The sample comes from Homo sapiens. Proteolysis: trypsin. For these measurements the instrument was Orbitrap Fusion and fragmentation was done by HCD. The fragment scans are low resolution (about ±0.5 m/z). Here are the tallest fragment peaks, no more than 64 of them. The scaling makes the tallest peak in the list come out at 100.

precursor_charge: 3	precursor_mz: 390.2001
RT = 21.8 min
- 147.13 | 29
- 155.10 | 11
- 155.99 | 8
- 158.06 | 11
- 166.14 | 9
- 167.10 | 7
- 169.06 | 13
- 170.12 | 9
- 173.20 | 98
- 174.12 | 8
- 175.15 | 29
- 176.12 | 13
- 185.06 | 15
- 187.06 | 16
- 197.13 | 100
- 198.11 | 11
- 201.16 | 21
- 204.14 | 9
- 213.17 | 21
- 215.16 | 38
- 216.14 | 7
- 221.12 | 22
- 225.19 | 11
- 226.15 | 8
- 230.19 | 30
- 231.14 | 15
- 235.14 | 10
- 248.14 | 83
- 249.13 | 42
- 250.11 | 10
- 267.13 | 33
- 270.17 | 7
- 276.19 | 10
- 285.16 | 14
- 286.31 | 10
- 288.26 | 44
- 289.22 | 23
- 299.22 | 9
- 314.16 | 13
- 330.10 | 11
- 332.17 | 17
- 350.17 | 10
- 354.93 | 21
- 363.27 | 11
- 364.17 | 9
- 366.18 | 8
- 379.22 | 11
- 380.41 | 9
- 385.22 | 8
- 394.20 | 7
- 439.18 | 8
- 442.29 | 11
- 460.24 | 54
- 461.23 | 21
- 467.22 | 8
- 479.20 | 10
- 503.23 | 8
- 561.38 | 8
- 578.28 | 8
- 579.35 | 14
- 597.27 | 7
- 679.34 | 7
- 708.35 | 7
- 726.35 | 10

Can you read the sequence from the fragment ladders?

Converting the precursor at m/z 390.2001 (3+) to neutral mass gives 1167.578 Da.

Series: y; read from: C-terminus; start: water plus a proton (19.018):
y1 147.13: +128.11 = K/Q
y2 248.14: +101.01 = T
y3 363.27: +115.13 = D
y4 460.24: +96.97 = P
y5 597.27: +137.03 = H
y6 726.35: +129.08 = E
Taking the last y ion from MH+ leaves 442.24 = residues not identified by this step

Partial sequence: <442.24>EHPDT(K/Q).

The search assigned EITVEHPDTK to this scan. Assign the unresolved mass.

EITV weighs 442.243, for the gap of 442.24.
Calculated mass 1167.577 Da; observed 1167.578 Da.

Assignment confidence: 0.99
Fragment matches: 147.13 -> y1; 215.16 -> a2; 225.19 -> b2-18; 230.19 -> y2-18; 248.14 -> y2; 299.22 -> y5(2+); 363.27 -> y3; 460.24 -> y4; 597.27 -> y5; 708.35 -> y6-18; 726.35 -> y6